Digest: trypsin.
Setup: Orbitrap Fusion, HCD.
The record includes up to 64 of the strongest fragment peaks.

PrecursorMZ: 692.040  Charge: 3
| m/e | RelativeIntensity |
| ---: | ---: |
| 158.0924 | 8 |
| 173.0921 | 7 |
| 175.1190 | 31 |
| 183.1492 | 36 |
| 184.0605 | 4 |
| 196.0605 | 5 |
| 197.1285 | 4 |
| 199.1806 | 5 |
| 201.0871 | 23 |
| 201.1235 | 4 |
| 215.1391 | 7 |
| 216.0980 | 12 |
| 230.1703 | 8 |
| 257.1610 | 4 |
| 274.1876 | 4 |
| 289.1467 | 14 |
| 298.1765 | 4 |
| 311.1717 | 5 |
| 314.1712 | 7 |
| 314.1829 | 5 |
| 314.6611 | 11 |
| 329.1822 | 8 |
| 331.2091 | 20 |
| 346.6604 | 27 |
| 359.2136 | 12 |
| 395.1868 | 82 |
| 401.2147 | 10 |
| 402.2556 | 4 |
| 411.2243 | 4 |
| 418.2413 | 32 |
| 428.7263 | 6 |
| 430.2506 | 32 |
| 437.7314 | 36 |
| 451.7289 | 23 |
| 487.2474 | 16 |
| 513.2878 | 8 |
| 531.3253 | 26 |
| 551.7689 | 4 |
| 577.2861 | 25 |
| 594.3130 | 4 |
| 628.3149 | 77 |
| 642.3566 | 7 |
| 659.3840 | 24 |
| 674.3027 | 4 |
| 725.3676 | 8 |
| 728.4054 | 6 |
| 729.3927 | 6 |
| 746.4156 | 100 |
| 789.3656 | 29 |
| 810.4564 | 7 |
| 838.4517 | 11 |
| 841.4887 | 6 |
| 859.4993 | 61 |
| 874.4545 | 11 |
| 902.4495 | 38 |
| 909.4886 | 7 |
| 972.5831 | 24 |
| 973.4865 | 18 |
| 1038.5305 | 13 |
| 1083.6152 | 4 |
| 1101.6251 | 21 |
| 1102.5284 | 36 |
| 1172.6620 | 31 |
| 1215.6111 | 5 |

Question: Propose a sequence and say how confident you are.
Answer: (tmt)-EAM(ox)DPIAELLSQLSGVR
Match confidence: confident, 99%

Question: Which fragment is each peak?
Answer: y1 (175.12), y2 (274.19), y3 (331.21), y4 (418.24), y5 (531.33), y6 (659.38), y7 (746.42), y8 (859.50), y9 (972.58), y10 (1101.63), y11 (1172.66), b1 (359.21), b2 (430.25), b3 (577.29), b5 (789.37), b6 (902.45), b7 (973.49), b8 (1102.53), b9 (1215.61), y1-17 (158.09), y2-17 (257.16), y3-17 (314.18), y4-17 (401.21), y6-17 (642.36), y7-18 (728.41), y7-17 (729.39), y8-18 (841.49), y10-18 (1083.62), b3-64 (513.29), b4-64 (628.31), b4-18 (674.30), b5-64 (725.37), b6-64 (838.45), b7-64 (909.49), b8-64 (1038.53), a2 (402.26), a6 (874.45), int(AE-28) (173.09), int(AE) (201.09), int(LS) (201.12), int(SQ) (216.10), int(LSQ-18) (311.17), int(IAE) (314.17), int(LSQ) (329.18), int(PIAE) (411.22), intact tag (230.17)